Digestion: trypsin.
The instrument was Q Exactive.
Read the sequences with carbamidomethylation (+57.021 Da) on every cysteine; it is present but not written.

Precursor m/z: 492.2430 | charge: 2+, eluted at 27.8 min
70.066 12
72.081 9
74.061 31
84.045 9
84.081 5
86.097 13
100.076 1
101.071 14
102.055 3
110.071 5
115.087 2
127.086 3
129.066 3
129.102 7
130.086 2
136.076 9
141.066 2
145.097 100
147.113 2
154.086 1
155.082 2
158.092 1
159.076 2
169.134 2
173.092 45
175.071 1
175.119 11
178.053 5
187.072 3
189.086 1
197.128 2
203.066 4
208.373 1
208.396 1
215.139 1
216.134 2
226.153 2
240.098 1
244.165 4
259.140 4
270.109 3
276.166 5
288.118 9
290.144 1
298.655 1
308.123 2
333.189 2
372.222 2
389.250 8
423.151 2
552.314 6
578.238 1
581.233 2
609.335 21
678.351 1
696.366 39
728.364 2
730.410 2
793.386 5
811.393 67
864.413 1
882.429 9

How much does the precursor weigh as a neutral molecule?
The m/z less the proton mass (1.00728), all multiplied by 2, is 982.471 Da.

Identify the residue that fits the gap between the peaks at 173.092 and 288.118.
The match is aspartate (D): gap 115.026, residue mass 115.027.

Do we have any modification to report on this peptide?
Nope.

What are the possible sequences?
TADSGYLTR (near certain, 99%)

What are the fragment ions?
175.119: y1 +R, 276.166: y2 +T, 389.250: y3 +L, 552.314: y4 +Y, 609.335: y5 +G, 696.366: y6 +S, 811.393: y7 +D, 882.429: y8 +A, 173.092: b2 +TA, 288.118: b3 +D, 158.092: y1-NH3, 259.140: y2-NH3, 372.222: y3-NH3, 678.351: y6-H2O, 793.386: y7-H2O, 864.413: y8-H2O, 155.082: b2-H2O, 270.109: b3-H2O, 74.061: a1, 145.097: a2, 159.076: int(AD-CO), 175.071: int(DS-CO), 187.072: int(AD), 197.128: int(LT-H2O), 203.066: int(DS), 215.139: int(LT), 308.123: int(SGY), 423.151: int(DSGY), 86.097: imm(L/I), 136.076: imm(Y)

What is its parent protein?
DNA-directed RNA polymerase subunit beta' (rpoC, A0A9R0U633), residues 856 to 864.

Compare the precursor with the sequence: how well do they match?
The deviation from the calculated m/z of 492.2433 is -0.5 ppm.

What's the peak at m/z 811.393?
You are looking at y7 at m/z 811.393, which corresponds to the last 7 residues (DSGYLTR), charge 1+.

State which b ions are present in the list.
b2 and b3.